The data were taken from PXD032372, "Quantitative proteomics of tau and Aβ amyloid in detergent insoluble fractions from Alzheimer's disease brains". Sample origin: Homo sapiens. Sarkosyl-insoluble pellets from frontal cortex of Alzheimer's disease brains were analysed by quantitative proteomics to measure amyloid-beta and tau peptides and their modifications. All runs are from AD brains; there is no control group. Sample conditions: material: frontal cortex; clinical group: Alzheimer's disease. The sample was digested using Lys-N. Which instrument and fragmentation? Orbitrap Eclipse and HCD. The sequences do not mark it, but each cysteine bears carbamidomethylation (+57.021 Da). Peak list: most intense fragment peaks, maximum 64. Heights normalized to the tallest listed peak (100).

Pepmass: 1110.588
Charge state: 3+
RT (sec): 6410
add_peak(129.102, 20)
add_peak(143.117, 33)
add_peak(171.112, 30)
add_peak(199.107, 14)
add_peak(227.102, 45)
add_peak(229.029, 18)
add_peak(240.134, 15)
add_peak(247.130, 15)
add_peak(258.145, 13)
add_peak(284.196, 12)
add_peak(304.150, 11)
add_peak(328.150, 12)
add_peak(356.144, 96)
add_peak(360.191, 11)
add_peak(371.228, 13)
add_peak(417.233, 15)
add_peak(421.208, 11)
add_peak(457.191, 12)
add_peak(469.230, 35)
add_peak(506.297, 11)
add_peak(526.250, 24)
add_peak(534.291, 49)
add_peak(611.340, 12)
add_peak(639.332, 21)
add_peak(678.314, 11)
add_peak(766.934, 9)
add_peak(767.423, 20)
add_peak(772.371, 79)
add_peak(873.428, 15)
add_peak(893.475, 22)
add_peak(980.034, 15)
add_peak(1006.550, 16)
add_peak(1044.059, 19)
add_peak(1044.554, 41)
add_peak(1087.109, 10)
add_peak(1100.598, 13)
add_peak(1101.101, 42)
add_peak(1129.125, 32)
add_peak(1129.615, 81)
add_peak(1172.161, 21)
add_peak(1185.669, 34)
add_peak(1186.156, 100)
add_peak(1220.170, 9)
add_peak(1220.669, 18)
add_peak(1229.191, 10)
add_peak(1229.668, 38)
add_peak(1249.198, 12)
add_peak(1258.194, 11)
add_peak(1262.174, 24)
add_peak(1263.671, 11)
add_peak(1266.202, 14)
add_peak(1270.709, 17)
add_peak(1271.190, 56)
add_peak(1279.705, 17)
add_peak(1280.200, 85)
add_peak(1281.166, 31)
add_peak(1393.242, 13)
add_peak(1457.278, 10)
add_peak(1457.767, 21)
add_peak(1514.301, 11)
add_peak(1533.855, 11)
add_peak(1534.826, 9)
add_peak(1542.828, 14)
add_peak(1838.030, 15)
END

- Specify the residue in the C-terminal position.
  D, that is, aspartate.

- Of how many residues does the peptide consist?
  29 residues long.

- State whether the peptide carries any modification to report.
  Negative.

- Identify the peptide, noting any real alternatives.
  KEIYPYVIQELRPTLNELGISTPEELGLD
Reliability: 99%

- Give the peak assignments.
  247.130: y2+
304.150: y3+
417.233: y4+
772.371: y7+
873.428: y8+
258.145: b2+
371.228: b3+
534.291: b4+
893.475: b7+
1006.550: b8+
1263.671: b10+
766.934: b12++
1044.059: b17++
1100.598: b18++
1129.125: b19++
1185.669: b20++
1229.191: b21++
1279.705: b22++
1457.278: b25++
240.134: b2-H2O+
1220.170: b21-H2O++
1220.669: b21-NH3++
1270.709: b22-H2O++
1271.190: b22-NH3++
506.297: a4+
284.196: LGI internal
328.150: TPE internal
356.144: PEE internal
360.191: PYV internal
457.191: TPEE internal
469.230: PEEL internal
526.250: PEELG internal
639.332: PEELGL internal
1044.554: b17++ iso1
1457.767: b25++ iso1

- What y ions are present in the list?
  y2, y3, y4, y7 and y8.